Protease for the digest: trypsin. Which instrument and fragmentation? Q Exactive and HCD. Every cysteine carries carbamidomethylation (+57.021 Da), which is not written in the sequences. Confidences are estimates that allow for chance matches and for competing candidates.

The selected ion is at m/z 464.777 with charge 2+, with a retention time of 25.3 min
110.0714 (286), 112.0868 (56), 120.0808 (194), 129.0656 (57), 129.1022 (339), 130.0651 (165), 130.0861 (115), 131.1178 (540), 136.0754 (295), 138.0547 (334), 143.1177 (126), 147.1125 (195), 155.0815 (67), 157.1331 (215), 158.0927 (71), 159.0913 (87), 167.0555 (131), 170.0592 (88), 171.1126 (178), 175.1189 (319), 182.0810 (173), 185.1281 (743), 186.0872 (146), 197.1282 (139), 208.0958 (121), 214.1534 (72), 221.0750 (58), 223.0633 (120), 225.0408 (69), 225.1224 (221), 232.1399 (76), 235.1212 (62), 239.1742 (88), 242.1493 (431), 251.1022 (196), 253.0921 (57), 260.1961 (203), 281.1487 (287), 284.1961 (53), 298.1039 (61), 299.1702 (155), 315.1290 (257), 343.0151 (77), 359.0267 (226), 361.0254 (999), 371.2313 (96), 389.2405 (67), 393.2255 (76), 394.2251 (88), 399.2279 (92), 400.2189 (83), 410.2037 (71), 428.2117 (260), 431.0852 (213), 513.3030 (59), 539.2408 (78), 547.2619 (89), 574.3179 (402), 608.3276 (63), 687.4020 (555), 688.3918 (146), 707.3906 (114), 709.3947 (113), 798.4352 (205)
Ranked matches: {"LQIGQEIK": 0.99}
Mods: none | Formula: C41H73N11O13 | Monoisotopic mass: 927.5389 Da | Explained intensity: 31% | Observed mass: 927.539 Da | Residues whose order the peaks leave open: L1-Q2, G4-Q5
Identified fragments: 687.40 [y6], 242.15 [b2], 574.32 [y5], 129.10 [y1-H2O], 428.21 [int IGQE], 315.13 [int GQE], 225.12 [b2-NH3], 798.44 [y7-NH3], 260.20 [y2], 147.11 [y1], 299.17 [int QIG], 130.09 [y1-NH3], 371.23 [y3-H2O], 399.23 [y7-H2O²⁺], 214.15 [a2], 389.24 [y3]